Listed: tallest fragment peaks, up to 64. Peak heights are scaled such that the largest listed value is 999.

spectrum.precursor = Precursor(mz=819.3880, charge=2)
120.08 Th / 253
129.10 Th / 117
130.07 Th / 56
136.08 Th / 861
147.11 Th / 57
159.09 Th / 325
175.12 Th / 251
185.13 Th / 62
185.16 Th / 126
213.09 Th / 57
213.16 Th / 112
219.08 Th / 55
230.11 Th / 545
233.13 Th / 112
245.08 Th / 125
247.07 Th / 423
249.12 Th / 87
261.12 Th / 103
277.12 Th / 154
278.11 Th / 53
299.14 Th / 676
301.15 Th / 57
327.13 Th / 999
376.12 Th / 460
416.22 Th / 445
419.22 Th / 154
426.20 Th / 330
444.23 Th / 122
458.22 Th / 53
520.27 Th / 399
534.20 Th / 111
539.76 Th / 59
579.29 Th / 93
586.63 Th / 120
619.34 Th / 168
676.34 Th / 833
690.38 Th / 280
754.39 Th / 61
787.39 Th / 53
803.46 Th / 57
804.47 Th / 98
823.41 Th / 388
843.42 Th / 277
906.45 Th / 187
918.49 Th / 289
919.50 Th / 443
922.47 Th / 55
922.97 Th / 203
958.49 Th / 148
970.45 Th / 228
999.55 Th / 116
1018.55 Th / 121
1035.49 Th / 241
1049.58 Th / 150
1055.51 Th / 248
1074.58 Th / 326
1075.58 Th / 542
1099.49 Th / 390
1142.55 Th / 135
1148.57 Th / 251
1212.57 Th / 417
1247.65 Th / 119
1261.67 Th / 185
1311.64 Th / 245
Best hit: YYVLEM(ox)FPYPSGR (99%)
Modifications: oxidation on M6; Molecular formula: C78H108N16O21S; Monoisotopic mass: 1636.7596 Da; Explained intensity: 51%; Bonds covered: 9 of 12; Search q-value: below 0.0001; Protein match: Leucine--tRNA ligase (leuS, A1B5Q5); Residues: 32-44; Precursor neutral mass: 1636.761 Da
Fragment ions: y1 at 175.12; y4 at 416.22; y5 at 579.29; y6 at 676.34; y7 at 823.41; y8 at 970.45; y9 at 1099.49; y10 at 1212.57; y11 at 1311.64; b2 at 327.13; b3 at 426.20; y8-CH4SO at 906.45; y9-CH4SO at 1035.49; y10-CH4SO at 1148.57; y11-CH4SO at 1247.65; a2 at 299.14; precursor-CH4SO²⁺ at 787.39; int. VL-CO at 185.16; int. VL at 213.16; int. PY-CO at 233.13; int. PY at 261.12; imm. F at 120.08; imm. Y at 136.08
Probable co-eluting peptide: MDEWGVDIAVTGSQK, 2+, precursor 818.39. Ions: y1 at 147.11; b2 at 247.07; b3 at 376.12; y4 at 419.22; y5 at 520.27; y6 at 619.34; y7 at 690.38; y8 at 803.46; y9 at 918.49; y11 at 1074.58

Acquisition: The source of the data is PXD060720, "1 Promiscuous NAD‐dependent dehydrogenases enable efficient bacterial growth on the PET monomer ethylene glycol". The specimen is from Paracoccus denitrificans SD1. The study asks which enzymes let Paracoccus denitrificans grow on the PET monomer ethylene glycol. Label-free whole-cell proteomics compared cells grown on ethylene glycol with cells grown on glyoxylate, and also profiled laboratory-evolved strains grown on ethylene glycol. Sample details: material: cells. Digestion protease: trypsin. The instrument in this experiment was Orbitrap Exploris 480; ions were fragmented by HCD.